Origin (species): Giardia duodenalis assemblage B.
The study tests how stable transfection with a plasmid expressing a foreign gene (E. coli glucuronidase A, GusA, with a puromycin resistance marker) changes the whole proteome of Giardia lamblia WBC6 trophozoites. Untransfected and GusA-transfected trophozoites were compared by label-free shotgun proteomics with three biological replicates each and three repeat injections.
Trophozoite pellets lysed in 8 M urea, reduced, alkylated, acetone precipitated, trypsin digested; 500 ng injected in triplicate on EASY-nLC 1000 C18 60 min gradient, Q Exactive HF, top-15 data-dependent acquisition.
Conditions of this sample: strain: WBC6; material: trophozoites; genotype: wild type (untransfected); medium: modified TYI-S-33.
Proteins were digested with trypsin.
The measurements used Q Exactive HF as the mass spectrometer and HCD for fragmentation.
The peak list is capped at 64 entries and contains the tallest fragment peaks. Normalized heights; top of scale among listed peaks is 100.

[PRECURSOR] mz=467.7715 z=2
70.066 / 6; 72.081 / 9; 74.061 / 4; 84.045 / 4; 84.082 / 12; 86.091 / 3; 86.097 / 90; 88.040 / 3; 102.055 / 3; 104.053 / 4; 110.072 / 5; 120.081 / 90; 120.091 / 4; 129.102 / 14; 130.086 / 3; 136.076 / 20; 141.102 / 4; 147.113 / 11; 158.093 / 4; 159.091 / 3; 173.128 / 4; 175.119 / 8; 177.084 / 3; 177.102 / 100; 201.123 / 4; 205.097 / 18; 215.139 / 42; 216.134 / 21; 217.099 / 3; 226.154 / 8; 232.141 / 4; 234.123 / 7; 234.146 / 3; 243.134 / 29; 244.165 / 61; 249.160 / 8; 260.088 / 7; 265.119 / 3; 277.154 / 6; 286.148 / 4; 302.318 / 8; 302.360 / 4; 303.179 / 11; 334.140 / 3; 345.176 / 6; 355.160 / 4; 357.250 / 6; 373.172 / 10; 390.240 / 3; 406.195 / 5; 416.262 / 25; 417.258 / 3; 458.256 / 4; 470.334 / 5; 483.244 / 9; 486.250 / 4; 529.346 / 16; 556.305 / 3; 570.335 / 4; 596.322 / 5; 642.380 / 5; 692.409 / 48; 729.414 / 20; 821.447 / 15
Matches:
  IEYLLAGR (confidence 99%)
Formula: C43H71N11O12
Matched intensity: 38%
Species: Giardia duodenalis
Measured neutral mass: 933.528 Da
Interpreted peaks: 86.097: imm. L/I | 692.409: y6 | 215.139: a2 | 243.134: b2 | 416.262: y4 | 136.076: imm. Y | 529.346: y5 | 821.447: y7 | 303.179: y3 | 175.119: y1 | 406.195: b3 | 84.045: imm. E-18 | 158.093: y1-17 | 286.148: y3-17 | 232.141: y2 | 102.055: imm. E | 390.240: int(YLL)